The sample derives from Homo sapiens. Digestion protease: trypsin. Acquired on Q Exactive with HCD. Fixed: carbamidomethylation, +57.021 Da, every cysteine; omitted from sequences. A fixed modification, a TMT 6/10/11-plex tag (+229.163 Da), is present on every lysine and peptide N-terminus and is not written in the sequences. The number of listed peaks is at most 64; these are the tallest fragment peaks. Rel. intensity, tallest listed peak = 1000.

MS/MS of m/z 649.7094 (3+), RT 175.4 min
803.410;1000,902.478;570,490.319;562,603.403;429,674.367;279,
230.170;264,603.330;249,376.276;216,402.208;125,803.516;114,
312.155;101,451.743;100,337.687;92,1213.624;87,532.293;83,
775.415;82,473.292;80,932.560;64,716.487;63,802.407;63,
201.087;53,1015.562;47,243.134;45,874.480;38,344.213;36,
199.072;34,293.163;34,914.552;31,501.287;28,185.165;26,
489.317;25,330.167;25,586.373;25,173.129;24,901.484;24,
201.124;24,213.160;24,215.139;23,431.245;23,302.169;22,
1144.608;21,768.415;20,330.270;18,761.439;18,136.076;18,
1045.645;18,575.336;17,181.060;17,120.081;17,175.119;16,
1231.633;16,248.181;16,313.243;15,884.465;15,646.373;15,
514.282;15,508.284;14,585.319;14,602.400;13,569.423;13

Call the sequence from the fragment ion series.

The 3+ precursor ion, m/z 649.7094, has neutral mass 1946.106 Da.

y series, read from the C-terminus, beginning at water plus a proton (19.018):
y1 376.276: +357.258 = K(+229.16)
y2 490.319: +114.043 = N
y3 603.403: +113.084 = L/I
y4 716.487: +113.084 = L/I
y5 803.516: +87.029 = S
y6 932.560: +129.044 = E
y7 1045.645: +113.085 = L/I
Remaining mass between the last y ion and MH+: 901.47 = unidentified residues

b ladder (N-terminus first), start = proton (1.007):
b1 344.213: +343.206 = N with the terminal +229.16
b2 431.245: +87.032 = S
b3 532.293: +101.048 = T
b4 603.330: +71.037 = A
b5 674.367: +71.037 = A
b6 803.410: +129.043 = E
b7 902.478: +99.068 = V
b8 1015.562: +113.084 = L/I
b9 1144.608: +129.046 = E
b10 1231.633: +87.025 = S

The peptide that matches is NSTAAEVIESLINK, with a calculated mass of 1946.109 Da. Note that the steps do not separate L from I.

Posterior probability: 99%
Fragment matches: y1 at 376.276, y2 at 490.319, y3 at 603.403, y4 at 716.487, y5 at 803.516, y6 at 932.560, y7 at 1045.645, b1 at 344.213, b2 at 431.245, b3 at 532.293, b4 at 603.330, b5 at 674.367, b6 at 803.410, b7 at 902.478, b8 at 1015.562, b9 at 1144.608, b10 at 1231.633, y2-NH3 at 473.292, y3-NH3 at 586.373, y6-H2O at 914.552, b3-H2O at 514.282, b4-H2O at 585.319, b7-H2O at 884.465, b10-H2O at 1213.624, a4 at 575.336, a5 at 646.373, a6 at 775.415, a7 at 874.480, internal-SL-CO at 173.129, internal-VI-CO at 185.165, internal-AE at 201.087, internal-SL at 201.124, internal-VI at 213.160, internal-IE-CO at 215.139, internal-IE at 243.134, internal-IES-H2O at 312.155, internal-IES at 330.167, cleaved tag at 230.170